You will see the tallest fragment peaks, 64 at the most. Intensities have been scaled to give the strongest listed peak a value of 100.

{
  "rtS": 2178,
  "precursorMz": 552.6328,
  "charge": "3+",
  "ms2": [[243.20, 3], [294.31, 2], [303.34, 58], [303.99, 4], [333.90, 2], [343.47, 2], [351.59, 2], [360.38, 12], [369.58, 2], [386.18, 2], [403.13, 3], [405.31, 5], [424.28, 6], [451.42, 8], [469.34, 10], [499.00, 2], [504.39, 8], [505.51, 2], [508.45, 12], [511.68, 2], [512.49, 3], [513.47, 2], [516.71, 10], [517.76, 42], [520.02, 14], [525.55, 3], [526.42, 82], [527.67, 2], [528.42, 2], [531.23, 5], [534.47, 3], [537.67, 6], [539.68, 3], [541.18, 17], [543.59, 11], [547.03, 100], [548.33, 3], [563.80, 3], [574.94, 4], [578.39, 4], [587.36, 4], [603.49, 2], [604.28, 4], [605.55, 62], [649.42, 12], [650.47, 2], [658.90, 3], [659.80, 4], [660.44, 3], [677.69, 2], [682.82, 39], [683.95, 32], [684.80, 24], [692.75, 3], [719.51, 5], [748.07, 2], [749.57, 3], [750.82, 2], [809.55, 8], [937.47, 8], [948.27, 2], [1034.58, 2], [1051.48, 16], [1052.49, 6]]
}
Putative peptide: (tmtpro)-C(cam)IAC(cam)QNPGK(tmtpro)
Confidence: 99%
Modifications: a TMTpro tag on the N-terminus, carbamidomethylation on C1, carbamidomethylation on C4 and a TMTpro tag on K9 | Formula: C57[13C]14H120N16[15N]4O20S2 | Monoisotopic mass: 1654.8780 Da | Share of listed intensity explained: 60% | Backbone bonds with an ion: 7 of 8 | Species: Homo sapiens | Order not shown by the fragments: C1-I2
Matched peaks:
303.34  y(3) 2+
360.38  y(4) 2+
405.31  b(4) 2+
424.28  y(5) 2+
451.42  y(1)
469.34  b(5) 2+
504.39  y(6) 2+
508.45  y(2)
526.42  b(6) 2+
547.03  prec-H2O 3+
574.94  b(7) 2+
578.39  b(2)
605.55  y(3)
649.42  b(3)
650.47  b(3) M+1
719.51  y(4)
809.55  b(4)
937.47  b(5)
1034.58  b(6)-NH3
1051.48  b(6)
1052.49  b(6) M+1

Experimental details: Source organism: Homo sapiens. Digestion was done with trypsin. Instrument = Orbitrap Fusion Lumos; fragmentation = CID. Fragment tolerance: 0.5 m/z.